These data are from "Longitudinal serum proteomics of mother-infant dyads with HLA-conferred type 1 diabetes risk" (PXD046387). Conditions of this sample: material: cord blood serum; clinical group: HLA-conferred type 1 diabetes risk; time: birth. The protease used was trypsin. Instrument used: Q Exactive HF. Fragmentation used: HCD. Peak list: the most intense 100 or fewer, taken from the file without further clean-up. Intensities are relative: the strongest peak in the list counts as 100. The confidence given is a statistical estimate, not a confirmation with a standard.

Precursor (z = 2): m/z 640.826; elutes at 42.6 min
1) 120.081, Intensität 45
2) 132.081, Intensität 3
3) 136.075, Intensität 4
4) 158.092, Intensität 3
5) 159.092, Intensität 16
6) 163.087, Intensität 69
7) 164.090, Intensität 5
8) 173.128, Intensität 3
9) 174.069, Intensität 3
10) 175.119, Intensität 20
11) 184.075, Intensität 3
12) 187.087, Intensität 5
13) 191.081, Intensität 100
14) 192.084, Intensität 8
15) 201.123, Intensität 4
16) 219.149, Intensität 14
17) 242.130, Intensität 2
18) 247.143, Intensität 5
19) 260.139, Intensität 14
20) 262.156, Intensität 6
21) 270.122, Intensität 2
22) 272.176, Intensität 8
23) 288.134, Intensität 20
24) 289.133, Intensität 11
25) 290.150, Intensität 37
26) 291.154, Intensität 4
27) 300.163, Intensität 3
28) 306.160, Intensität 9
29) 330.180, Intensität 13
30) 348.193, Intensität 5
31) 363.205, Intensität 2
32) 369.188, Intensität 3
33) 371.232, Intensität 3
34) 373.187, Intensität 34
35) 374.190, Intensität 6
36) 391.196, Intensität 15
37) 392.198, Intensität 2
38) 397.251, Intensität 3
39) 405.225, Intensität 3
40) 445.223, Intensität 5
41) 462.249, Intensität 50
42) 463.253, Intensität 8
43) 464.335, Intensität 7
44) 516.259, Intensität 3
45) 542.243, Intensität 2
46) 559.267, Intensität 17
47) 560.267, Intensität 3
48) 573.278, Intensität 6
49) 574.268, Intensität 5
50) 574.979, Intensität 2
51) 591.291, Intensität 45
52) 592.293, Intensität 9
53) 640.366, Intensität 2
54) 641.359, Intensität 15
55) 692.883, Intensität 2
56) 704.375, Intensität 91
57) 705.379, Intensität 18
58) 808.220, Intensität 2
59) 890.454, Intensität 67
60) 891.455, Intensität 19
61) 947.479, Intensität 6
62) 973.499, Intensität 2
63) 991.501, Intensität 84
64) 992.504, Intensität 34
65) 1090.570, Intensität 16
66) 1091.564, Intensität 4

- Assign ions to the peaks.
  175.119 [y(1)], 306.160 [y(2)], 405.225 [y(3)], 462.249 [y(4)], 591.291 [y(5)], 704.375 [y(6)], 890.454 [y(7)], 991.501 [y(8)], 1090.570 [y(9)], 191.081 [b(1)], 290.150 [b(2)], 391.196 [b(3)], 158.092 [y(1)-17], 289.133 [y(2)-17], 445.223 [y(4)-17], 573.278 [y(5)-18], 574.268 [y(5)-17], 973.499 [y(8)-18], 373.187 [b(3)-18], 559.267 [b(4)-18], 163.087 [a(1)], 262.156 [a(2)], 363.205 [a(3)], 173.128 [int. VT-28], 201.123 [int. VT], 260.139 [int. TW-28], 270.122 [int. TW-18], 288.134 [int. TW], 120.081 [Imm-F], 159.092 [Imm-W], 164.090 [a(1) isotope], 192.084 [b(1) isotope], 291.154 [b(2) isotope], 374.190 [b(3)-18 isotope], 392.198 [b(3) isotope], 463.253 [y(4) isotope], 560.267 [b(4)-18 isotope], 592.293 [y(5) isotope], 705.379 [y(6) isotope], 891.455 [y(7) isotope], 992.504 [y(8) isotope], 1091.564 [y(9) isotope]

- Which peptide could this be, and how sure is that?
  (carb)-FVTWIEGVMR [0.90]

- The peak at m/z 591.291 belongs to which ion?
  m/z 591.291 represents y(5), namely the last 5 residues (EGVMR), charge 1+.

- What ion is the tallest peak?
  The signal at m/z 191.081 corresponds to b(1), namely the first residue (F), charge 1+.

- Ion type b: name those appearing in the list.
  b1, b2 and b3.